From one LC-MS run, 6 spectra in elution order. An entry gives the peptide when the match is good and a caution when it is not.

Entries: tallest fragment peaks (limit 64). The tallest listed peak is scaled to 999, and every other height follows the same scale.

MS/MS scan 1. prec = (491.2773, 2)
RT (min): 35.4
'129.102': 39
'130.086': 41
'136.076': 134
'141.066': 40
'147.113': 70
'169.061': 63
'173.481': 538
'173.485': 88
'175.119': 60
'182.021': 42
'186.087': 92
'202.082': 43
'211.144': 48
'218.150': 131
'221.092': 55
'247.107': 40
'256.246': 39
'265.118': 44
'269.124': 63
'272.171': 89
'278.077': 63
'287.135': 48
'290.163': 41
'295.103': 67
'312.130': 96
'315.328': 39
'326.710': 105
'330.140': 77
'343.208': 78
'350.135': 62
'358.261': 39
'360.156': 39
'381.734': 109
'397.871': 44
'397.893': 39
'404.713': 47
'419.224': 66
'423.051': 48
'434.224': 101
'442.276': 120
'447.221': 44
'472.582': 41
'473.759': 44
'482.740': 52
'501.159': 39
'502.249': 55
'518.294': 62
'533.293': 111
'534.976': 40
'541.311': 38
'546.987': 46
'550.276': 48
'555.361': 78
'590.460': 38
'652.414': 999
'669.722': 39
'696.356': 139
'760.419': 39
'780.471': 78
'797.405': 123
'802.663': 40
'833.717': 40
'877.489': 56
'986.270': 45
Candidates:
1. NSQPIVAPR [99%]
Mods: none; Explained intensity: 34%; Protein's organism: Chlamydomonas reinhardtii; Order not shown by the fragments: N1-S2
Interpreted peaks: 175.119 = y1, 272.171 = y2, 343.208 = y3, 442.276 = y4, 555.361 = y5, 652.414 = y6, 326.710 = y6++, 780.471 = y7, 202.082 = b2, 330.140 = b3, 312.130 = b3-H2O

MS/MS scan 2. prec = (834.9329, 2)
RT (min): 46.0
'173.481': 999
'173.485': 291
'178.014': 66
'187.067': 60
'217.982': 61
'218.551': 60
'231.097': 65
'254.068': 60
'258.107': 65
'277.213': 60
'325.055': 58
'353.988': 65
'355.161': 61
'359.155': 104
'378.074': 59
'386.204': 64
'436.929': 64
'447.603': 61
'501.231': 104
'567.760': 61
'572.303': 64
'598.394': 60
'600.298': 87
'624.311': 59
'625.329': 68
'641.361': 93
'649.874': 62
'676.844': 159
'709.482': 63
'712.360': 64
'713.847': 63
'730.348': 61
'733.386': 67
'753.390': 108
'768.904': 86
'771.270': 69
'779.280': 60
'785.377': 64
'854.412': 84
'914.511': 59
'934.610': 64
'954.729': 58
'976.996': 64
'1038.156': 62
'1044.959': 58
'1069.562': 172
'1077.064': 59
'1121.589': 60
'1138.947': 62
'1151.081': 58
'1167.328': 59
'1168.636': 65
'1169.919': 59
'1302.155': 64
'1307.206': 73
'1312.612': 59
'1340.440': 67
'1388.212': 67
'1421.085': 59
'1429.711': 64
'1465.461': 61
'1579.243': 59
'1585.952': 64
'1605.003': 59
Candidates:
1. AATEQVGQDKPVQIAN [90%]
Mods: none; Explained intensity: 18%; Protein's organism: Chlamydomonas reinhardtii; Order not shown by the fragments: A1-Q5, G7-Q8, D9-K10, P11-Q13
Interpreted peaks: 641.361 = y6, 1069.562 = y10, 1168.636 = y11, 501.231 = b5, 600.298 = b6, 785.377 = b8, 676.844 = b13++, 733.386 = b14++, 768.904 = b15++, 355.161 = b4-H2O, 572.303 = a6

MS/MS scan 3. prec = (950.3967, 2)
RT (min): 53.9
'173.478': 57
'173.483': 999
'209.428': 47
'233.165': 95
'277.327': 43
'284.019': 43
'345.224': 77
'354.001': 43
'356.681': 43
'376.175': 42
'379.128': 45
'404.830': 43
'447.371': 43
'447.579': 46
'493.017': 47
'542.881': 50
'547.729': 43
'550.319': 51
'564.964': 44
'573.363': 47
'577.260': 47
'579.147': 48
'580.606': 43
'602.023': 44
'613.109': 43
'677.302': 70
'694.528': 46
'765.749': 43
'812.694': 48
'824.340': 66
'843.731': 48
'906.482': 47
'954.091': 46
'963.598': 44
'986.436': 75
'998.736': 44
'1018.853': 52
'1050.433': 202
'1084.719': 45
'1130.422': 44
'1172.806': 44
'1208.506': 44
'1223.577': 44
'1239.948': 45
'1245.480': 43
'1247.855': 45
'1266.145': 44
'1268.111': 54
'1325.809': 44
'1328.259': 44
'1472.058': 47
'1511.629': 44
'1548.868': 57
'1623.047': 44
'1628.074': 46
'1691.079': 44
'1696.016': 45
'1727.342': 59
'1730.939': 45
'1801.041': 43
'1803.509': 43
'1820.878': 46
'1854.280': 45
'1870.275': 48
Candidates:
1. IFNSDGSEPEM(+15.99)C(+57.02)GN(+0.98)GIR [80%]
Interpreted peaks: 345.224 = y3, 677.302 = y6, 824.340 = y7, 1050.433 = y9, 577.260 = b5, 986.436 = y9-CH4SO, 233.165 = a2

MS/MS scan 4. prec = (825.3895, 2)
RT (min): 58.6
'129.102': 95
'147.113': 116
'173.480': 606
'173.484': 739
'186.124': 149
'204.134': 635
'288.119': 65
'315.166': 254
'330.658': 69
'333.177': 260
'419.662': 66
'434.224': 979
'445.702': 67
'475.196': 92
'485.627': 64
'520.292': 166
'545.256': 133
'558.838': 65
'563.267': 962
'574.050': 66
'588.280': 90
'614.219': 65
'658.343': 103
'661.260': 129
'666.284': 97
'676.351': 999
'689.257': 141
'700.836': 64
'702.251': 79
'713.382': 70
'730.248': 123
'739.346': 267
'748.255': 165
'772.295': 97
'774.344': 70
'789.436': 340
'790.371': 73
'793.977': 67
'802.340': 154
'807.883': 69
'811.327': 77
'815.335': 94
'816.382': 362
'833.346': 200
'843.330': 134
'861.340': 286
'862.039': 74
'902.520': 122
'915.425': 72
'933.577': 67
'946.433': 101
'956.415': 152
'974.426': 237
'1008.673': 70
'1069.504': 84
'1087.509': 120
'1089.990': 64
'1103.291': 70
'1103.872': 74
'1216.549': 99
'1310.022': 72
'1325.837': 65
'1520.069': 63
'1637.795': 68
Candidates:
1. ATGETC(+47.98)HIIIETEGK [85%]
Mods: trioxidation on C6; Explained intensity: 66%; Order not shown by the fragments: A1-T2, G3-C6
Interpreted peaks: 147.113 = y1, 204.134 = y2, 333.177 = y3, 434.224 = y4, 563.267 = y5, 676.351 = y6, 789.436 = y7, 902.520 = y8, 520.292 = y9++, 739.346 = y13++, 748.255 = b7, 861.340 = b8, 974.426 = b9, 1087.509 = b10, 1216.549 = b11, 129.102 = y1-H2O, 186.124 = y2-H2O, 315.166 = y3-H2O, 545.256 = y5-H2O, 658.343 = y6-H2O, 730.248 = b7-H2O, 843.330 = b8-H2O, 956.415 = b9-H2O, 1069.504 = b10-H2O, 833.346 = a8, 946.433 = a9, 816.382 = precursor-H2O++, 288.119 = internal TGE

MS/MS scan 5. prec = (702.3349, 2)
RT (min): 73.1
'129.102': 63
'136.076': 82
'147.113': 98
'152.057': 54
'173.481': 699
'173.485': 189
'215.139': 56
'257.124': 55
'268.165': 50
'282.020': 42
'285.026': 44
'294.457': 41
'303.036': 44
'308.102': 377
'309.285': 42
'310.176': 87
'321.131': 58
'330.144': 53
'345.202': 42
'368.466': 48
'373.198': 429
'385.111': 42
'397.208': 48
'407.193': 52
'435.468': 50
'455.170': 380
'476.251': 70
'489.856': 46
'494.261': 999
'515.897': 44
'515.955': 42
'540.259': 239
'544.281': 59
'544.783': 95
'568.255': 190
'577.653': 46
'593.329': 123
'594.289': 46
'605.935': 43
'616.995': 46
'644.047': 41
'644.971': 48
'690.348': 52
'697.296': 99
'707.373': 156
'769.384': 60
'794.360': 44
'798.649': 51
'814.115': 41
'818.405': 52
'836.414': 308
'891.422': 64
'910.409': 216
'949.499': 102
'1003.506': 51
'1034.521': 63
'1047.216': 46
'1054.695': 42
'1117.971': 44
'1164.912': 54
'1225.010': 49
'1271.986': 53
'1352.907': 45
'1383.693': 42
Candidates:
1. RC(+47.98)FIENVPSYK [85%]
Mods: trioxidation on C2; Explained intensity: 52%; Order not shown by the fragments: R1-C2
Interpreted peaks: 147.113 = y1, 310.176 = y2, 397.208 = y3, 494.261 = y4, 593.329 = y5, 707.373 = y6, 836.414 = y7, 949.499 = y8, 308.102 = b2, 455.170 = b3, 568.255 = b4, 697.296 = b5, 910.409 = b7, 129.102 = y1-H2O, 476.251 = y4-H2O, 690.348 = y6-NH3, 818.405 = y7-H2O, 540.259 = a4, 136.076 = Y immonium

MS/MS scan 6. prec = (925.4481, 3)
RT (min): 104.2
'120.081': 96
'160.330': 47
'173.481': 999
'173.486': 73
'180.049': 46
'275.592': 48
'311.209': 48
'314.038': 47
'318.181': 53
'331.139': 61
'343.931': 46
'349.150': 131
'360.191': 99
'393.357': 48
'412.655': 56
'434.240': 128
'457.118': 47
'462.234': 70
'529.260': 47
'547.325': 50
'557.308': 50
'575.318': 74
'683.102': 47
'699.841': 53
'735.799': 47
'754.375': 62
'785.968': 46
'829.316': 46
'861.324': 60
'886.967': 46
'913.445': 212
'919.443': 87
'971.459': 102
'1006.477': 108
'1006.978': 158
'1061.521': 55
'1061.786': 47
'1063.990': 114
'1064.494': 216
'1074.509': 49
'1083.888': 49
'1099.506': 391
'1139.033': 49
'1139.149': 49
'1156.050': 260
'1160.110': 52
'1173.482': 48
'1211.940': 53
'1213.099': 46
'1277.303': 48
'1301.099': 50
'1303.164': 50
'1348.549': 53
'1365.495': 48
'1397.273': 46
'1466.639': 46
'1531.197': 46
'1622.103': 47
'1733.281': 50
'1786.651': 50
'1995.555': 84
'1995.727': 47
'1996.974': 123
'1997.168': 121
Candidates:
1. SGFGLLADADPLWTEDRETQGHQTK with an M+2 precursor [90%]
Mods: none; Explained intensity: 37%; Protein's organism: Chlamydomonas reinhardtii; Order not shown by the fragments: S1-G4, A9-D10, P11-K25
Interpreted peaks: 913.445 = y15++, 1006.477 = y17++, 1063.990 = y18++, 1099.506 = y19++, 1156.050 = y20++, 349.150 = b4, 462.234 = b5, 575.318 = b6, 331.139 = b4-H2O, 557.308 = b6-H2O, 434.240 = a5, 547.325 = a6, 318.181 = internal FGL, 120.081 = F immonium, 1006.978 = y17++ 13C, 1064.494 = y18++ 13C

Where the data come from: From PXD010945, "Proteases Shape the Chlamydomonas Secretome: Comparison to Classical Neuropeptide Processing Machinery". Species sampled: Chlamydomonas reinhardtii. Soluble secretome of mating Chlamydomonas reinhardtii gametes (plus and minus mixed) was analysed to find proteases and cleaved extracellular matrix proteins such as pherophorins. Proteins were fractionated by SDS-PAGE gel slices and identified by LC-MS/MS. Runs are replicate secretome preparations without a comparison between conditions. Sample conditions: material: soluble secretome of mating gametes; extract: SDS-PAGE gel slice, tryptic digest. enzyme=trypsin. Spectra were recorded on Orbitrap Fusion using HCD fragmentation.